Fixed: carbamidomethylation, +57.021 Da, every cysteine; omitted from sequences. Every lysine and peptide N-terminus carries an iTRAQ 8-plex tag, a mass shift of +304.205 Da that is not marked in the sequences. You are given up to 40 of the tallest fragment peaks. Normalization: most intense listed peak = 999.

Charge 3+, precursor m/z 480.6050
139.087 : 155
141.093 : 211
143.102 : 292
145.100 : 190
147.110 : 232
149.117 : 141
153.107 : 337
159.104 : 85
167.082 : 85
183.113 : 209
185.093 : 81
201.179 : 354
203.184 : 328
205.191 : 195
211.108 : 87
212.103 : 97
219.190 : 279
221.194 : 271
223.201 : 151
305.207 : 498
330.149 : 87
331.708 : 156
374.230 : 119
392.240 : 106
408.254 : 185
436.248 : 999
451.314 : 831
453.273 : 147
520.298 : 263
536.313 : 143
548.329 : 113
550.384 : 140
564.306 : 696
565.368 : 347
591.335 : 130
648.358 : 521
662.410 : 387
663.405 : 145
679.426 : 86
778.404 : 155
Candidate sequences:
* MQVDPNK [probable, 95%]
Modifications: only the fixed ones
Molecular formula: C48[13C]14H106N16[15N]2O18S
Monoisotopic mass: 1438.8064 Da
Mass error: -9.1 ppm
Bond coverage: 4 of 6
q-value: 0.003
Fragment ions:
  451.31 y1
  662.41 y3
  331.71 y3++
  436.25 b1
  564.31 b2
  778.40 b4
  548.33 y2-NH3
  408.25 a1
  536.31 a2

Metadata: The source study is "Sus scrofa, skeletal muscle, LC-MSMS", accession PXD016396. Source organism: Sus scrofa domesticus. Digested with trypsin. Note that the data were acquired on Orbitrap Fusion with HCD fragmentation.